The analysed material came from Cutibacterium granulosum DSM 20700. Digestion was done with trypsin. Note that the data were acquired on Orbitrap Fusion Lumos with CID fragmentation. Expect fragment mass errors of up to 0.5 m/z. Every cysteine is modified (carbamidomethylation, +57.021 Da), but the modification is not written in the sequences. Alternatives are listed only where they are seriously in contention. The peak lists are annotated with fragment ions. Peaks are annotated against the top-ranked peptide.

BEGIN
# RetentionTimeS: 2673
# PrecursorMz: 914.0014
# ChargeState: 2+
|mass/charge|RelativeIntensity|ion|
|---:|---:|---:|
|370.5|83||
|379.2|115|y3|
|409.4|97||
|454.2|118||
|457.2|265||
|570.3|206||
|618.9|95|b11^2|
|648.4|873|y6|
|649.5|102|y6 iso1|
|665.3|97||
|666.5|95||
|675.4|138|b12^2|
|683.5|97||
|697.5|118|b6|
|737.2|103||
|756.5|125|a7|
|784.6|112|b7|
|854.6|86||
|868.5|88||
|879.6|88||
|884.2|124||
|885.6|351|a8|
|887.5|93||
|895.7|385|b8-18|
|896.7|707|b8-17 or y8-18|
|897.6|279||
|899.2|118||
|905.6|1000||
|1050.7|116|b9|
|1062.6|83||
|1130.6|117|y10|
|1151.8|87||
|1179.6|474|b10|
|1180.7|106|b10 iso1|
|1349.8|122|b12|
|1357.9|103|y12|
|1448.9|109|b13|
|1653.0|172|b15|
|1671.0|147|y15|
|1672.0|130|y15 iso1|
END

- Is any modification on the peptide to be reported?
  Negative.

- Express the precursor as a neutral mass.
  1825.988 Da, found by subtracting 1.00728 from the m/z and multiplying the difference by 2.

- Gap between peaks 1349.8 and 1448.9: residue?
  They sit 99.1 apart, and that matches valine (V) (residue mass 99.1).

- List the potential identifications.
  RLSILNSEHEGLVFGR 99%

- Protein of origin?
  Helicase (L860_01845, A0A9X5R4S8), residues 66 to 81; the same sequence is also encoded elsewhere (other genes: 1).

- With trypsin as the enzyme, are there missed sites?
  1 missed: after R1.